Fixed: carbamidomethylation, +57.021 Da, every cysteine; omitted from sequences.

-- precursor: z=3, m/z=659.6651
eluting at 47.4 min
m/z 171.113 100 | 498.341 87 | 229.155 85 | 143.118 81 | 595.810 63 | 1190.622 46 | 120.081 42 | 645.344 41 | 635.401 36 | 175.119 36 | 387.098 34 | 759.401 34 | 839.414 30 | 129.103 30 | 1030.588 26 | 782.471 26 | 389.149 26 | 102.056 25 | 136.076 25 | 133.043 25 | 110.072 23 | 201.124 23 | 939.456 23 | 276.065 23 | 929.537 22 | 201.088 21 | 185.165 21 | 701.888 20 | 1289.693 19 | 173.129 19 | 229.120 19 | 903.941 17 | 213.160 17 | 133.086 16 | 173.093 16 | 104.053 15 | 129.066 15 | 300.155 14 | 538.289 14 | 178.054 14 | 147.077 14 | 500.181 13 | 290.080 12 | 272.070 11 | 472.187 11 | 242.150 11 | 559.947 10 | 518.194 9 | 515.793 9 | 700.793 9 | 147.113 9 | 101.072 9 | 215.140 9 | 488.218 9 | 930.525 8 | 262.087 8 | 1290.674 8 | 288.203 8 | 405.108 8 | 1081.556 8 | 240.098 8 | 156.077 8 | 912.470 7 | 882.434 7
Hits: {"VAECDLVCTFFHPLLR": 0.99}
Modified residues: only the fixed ones
Chemical formula: C89H137N23O24S2
Calculated monoisotopic mass: 1975.9648 Da
Precursor mass error: +4.4 ppm
Backbone bonds with an ion: 14 of 15
Protein match: Phosphatidylinositol 4-phosphate 3-kinase C2 domain-containing subunit alpha (PIK3C2A, O00443)
Organism: Homo sapiens
Precursor neutral mass: 1975.973 Da
Fragment assignments: 102.056 = Imm-E | 110.072 = Imm-H | 120.081 = Imm-F | 133.043 = Imm-C(cam) | 143.118 = a2 | 171.113 = b2 | 173.093 = AE-CO internal | 175.119 = y1 | 185.165 = LV-CO internal | 201.088 = AE internal | 201.124 = DL-CO internal | 213.160 = LV internal | 229.120 = DL internal | 262.087 = CT internal | 272.070 = EC-H2O internal | 276.065 = CD internal | 288.203 = y2 | 290.080 = EC internal | 300.155 = b3 | 387.098 = ECD-H2O internal | 389.149 = CDL internal | 405.108 = ECD internal | 488.218 = CDLV internal | 498.341 = y4 | 515.793 = y8 2+ | 518.194 = ECDL internal | 559.947 = y13 3+ | 595.810 = y9 2+ | 635.401 = y5 | 645.344 = y10 2+ | 701.888 = y11 2+ | 759.401 = y12 2+ | 782.471 = y6 | 839.414 = y13 2+ | 903.941 = y14 2+ | 929.537 = y7 | 939.456 = y15 2+ | 1030.588 = y8 | 1190.622 = y9 | 1289.693 = y10

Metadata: The biological source of the sample is Homo sapiens. Conditions of this sample: strain: HUVEC; material: endothelial cell lysate immunoprecipitate; treatment: untreated; time: 0 min; method: nanoLC-MS/MS Q Exactive, label-free DDA. Fragmentation = HCD.